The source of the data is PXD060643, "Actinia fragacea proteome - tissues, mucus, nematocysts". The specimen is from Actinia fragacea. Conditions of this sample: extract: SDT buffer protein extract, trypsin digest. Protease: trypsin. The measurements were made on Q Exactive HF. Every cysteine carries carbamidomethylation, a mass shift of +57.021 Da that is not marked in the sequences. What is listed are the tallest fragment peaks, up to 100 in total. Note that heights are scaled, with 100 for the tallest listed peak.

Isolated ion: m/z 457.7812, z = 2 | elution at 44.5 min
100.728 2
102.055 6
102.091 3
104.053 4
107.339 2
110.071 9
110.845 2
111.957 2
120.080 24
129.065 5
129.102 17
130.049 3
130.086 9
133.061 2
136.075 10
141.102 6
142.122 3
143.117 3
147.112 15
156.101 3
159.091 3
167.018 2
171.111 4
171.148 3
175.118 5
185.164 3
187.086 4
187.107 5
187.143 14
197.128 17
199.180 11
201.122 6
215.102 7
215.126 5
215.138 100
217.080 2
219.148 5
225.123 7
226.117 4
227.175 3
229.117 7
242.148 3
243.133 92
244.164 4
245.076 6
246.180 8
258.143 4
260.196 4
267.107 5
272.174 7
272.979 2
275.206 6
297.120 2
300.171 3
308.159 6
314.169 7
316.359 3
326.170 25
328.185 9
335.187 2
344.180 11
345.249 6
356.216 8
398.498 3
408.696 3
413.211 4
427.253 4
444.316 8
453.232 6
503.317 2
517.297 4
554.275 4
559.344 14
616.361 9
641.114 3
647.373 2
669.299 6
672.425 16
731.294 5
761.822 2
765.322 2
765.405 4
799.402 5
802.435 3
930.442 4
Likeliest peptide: EILDVVVK [99%]
Calculated mass: 913.5484 Da
Share of listed intensity explained: 54%
Bond coverage: 6 of 7
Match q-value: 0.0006
Protein: protein-histidine N-methyltransferase (LOC116306806, A0A6P8IZ25)
Position in protein: 31-38
Measured neutral mass: 913.548 Da
Residues whose order the peaks leave open: E1-I2
Fragment assignments:
- a1, 102.055
- y1-H2O, 129.102
- y1-NH3, 130.086
- y1, 147.112
- internal DV-CO, 187.107
- internal IL-CO, 199.180
- internal LD-CO, 201.122
- internal DV, 215.102
- a2, 215.138
- b2-H2O, 225.123
- internal IL, 227.175
- internal LD, 229.117
- b2, 243.133
- y2, 246.180
- internal DVV, 314.169
- internal LDV, 328.185
- y3, 345.249
- b3, 356.216
- internal LDVV, 427.253
- y4, 444.316
- b4-H2O, 453.232
- y5, 559.344
- y6, 672.425